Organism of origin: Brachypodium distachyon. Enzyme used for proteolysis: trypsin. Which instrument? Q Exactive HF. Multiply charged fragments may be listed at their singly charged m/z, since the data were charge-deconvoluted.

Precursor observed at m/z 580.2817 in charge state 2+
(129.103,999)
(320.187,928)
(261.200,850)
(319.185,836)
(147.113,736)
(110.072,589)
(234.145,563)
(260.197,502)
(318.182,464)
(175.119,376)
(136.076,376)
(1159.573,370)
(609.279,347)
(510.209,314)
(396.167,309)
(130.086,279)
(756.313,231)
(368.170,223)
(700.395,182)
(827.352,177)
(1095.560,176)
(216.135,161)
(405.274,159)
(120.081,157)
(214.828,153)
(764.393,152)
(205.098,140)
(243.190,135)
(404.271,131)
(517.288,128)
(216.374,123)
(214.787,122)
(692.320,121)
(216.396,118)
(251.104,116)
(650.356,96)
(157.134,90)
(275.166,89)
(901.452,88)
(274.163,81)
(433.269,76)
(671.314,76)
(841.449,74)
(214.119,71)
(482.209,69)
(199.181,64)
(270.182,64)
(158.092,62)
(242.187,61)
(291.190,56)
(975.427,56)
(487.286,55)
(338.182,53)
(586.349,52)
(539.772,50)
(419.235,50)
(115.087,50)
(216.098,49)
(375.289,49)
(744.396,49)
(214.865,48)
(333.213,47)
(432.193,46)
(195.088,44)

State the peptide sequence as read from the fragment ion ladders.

The 2+ precursor at m/z 580.2817 corresponds to a neutral mass of 1158.549 Da.

y series from the C-terminal end, starting value H2O + H+ (19.018):
y1 147.113: +128.095 = K
y2 234.145: +87.032 = S
y3 333.213: +99.068 = V
y 650.356: +317.143 = a gap that this step does not resolve
y 764.393: +114.037 = N
y 901.452: +137.059 = H
From: last y ion; to: whole peptide (MH+); difference: 258.10 = maybe E + E

Stepping through the b ions from the N-terminus, beginning from a proton (1.007):
b 396.167: +395.160 = a gap that this step does not resolve
b 510.209: +114.042 = N
b 609.279: +99.070 = V
b 756.313: +147.034 = M(+15.99)
b 827.352: +71.039 = A
Step from the final b ion to the whole peptide (MH+ - H2O): 314.19 = maybe K + W; order not shown

So far the sequence reads [gap 258.10]HNVM(+15.99)AVSK, with masses in place of the unread parts.

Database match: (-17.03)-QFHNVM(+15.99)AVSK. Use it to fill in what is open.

(-17.03)-QF weighs 258.100, for the gap of 258.10.
Whole peptide: calculated 1158.549 Da, measured 1158.549.

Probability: 99%
Peak identities: 110.07 is Imm-H, 120.08 is Imm-F, 129.10 is y1-H2O, 130.09 is y1-NH3, 147.11 is y1, 216.14 is y2-H2O, 234.15 is y2, 333.21 is y3, 368.17 is a3, 396.17 is b3, 432.19 is internal-NVM(+15.99)A, 487.29 is y5-CH4SO, 510.21 is b4, 609.28 is b5, 650.36 is y6, 692.32 is b6-CH4SO, 700.40 is y7-CH4SO, 756.31 is b6, 764.39 is y7, 827.35 is b7, 901.45 is y8